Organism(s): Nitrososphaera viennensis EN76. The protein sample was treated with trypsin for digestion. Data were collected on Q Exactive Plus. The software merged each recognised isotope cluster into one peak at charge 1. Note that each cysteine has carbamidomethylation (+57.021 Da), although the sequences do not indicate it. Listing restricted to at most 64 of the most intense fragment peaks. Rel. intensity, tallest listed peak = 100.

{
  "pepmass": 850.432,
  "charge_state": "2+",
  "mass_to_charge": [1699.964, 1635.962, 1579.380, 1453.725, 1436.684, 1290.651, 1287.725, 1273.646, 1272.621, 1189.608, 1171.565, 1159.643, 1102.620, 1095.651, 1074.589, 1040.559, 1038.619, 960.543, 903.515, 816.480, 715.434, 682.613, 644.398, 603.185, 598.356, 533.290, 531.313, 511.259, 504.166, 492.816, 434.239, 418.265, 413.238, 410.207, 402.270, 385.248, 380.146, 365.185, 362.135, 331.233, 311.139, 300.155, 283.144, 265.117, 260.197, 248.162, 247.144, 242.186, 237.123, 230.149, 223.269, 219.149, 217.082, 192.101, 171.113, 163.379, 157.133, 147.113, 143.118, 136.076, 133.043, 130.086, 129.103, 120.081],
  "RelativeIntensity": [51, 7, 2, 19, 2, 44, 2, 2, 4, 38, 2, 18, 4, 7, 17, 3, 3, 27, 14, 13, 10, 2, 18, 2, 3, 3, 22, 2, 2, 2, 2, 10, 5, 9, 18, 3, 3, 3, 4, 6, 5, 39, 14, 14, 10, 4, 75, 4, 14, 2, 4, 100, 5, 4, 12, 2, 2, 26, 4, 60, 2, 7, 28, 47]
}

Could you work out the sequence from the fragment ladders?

At charge 2+, a precursor m/z of 850.432 gives a neutral mass of 1698.849 Da.

y series, read from the C-terminus, starting from water plus a proton (19.018):
y1 147.113: +128.095 = K
y2 260.197: +113.084 = L/I
y3 331.233: +71.036 = A
y4 402.270: +71.037 = A
y5 531.313: +129.043 = E
y6 644.398: +113.085 = L/I
y7 715.434: +71.036 = A
y8 816.480: +101.046 = T
y9 903.515: +87.035 = S
y10 960.543: +57.028 = G
y12 1189.608: +229.065 = possibly D + N
y13 1290.651: +101.043 = T
y14 1453.725: +163.074 = Y
Final y -> MH+: 246.13 = possibly F + V

b ions, from the N-terminus, starting at a proton (1.007):
b2 247.144: +246.137 = possibly F + V
b3 410.207: +163.063 = Y
b4 511.259: +101.052 = T

Reading, N- to C-terminus: [246.137 Da]YT[229.065 Da]GSTALEAALK (unresolved stretches are given as masses). L = Leu or Ile.

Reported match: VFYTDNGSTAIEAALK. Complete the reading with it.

246.137 Da is VF, whose residues add up to 246.137.
229.065 Da is DN, whose residues add up to 229.070.
Its calculated mass is 1698.846 Da, and the precursor gives 1698.849.

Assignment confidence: firm, 99%
Assignments: 147.11 (y1) | 260.20 (y2) | 331.23 (y3) | 402.27 (y4) | 531.31 (y5) | 644.40 (y6) | 715.43 (y7) | 816.48 (y8) | 903.52 (y9) | 960.54 (y10) | 1189.61 (y12) | 1290.65 (y13) | 1453.73 (y14) | 247.14 (b2) | 410.21 (b3) | 511.26 (b4) | 129.10 (y1-H2O) | 130.09 (y1-NH3) | 242.19 (y2-H2O) | 385.25 (y4-NH3) | 1436.68 (y14-NH3) | 219.15 (a2) | 217.08 (internal TD) | 237.12 (internal YT-CO) | 265.12 (internal YT) | 283.14 (internal FY-CO) | 311.14 (internal FY) | 362.14 (internal YTD-H2O) | 380.15 (internal YTD) | 120.08 (Imm-F) | 136.08 (Imm-Y)